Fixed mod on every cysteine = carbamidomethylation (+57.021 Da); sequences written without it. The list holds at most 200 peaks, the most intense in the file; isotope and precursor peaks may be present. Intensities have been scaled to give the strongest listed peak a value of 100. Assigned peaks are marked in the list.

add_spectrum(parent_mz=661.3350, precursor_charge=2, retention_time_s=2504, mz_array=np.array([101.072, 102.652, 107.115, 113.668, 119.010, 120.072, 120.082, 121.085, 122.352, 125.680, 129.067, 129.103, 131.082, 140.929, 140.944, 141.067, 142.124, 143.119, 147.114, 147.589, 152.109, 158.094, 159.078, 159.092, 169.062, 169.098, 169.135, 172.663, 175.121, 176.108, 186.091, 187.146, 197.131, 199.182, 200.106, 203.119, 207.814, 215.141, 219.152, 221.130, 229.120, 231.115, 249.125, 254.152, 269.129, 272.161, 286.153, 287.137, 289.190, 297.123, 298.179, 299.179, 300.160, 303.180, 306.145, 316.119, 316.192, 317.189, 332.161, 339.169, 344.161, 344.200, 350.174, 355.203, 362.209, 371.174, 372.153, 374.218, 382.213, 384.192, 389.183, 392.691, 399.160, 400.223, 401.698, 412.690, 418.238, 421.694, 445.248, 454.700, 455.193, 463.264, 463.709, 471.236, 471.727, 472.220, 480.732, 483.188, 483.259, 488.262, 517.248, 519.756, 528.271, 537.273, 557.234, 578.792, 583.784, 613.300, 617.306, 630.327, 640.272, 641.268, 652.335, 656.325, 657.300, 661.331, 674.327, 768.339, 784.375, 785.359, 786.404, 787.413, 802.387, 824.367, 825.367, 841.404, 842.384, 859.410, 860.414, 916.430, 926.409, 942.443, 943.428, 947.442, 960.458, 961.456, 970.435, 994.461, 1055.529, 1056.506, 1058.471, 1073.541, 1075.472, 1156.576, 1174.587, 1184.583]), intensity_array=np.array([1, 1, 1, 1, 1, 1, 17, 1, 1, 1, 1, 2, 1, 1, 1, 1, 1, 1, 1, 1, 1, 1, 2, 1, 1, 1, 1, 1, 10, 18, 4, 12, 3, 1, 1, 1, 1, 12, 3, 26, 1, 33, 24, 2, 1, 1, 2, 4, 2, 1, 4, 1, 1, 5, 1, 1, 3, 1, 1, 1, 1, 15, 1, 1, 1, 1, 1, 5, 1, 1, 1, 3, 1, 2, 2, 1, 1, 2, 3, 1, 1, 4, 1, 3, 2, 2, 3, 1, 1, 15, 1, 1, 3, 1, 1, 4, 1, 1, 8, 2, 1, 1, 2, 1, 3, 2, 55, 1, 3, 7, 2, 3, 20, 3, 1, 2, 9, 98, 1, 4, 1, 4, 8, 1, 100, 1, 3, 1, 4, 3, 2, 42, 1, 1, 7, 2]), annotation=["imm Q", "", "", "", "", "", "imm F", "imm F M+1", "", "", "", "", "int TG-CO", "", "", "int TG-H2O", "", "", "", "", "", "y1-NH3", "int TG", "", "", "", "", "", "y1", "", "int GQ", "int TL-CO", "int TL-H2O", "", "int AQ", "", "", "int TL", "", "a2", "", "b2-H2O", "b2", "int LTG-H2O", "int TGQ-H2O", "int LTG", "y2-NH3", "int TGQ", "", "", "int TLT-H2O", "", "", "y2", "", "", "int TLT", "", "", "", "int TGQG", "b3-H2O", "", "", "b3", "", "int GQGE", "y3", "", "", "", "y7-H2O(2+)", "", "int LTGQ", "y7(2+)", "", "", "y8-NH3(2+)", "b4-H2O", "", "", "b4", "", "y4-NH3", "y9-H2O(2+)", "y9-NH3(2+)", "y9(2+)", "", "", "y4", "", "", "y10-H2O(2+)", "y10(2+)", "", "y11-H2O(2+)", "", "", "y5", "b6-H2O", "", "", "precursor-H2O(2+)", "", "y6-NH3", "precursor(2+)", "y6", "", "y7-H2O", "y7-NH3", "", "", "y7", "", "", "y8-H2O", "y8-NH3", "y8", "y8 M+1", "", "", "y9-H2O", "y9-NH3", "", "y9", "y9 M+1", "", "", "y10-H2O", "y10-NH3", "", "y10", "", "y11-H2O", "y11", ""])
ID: FTLTGQGENAQR
Estimated confidence: 99%
Other contenders: none in contention
Calculated mass: 1320.6422 Da
Mass error: +10.0 ppm
Intensity explained: 87%
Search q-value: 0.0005
Observed mass: 1320.655 Da
Residues the ladder does not order: none

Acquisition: The peptides result from digestion with trypsin. Instrument: Orbitrap Fusion Lumos (fragmentation by HCD).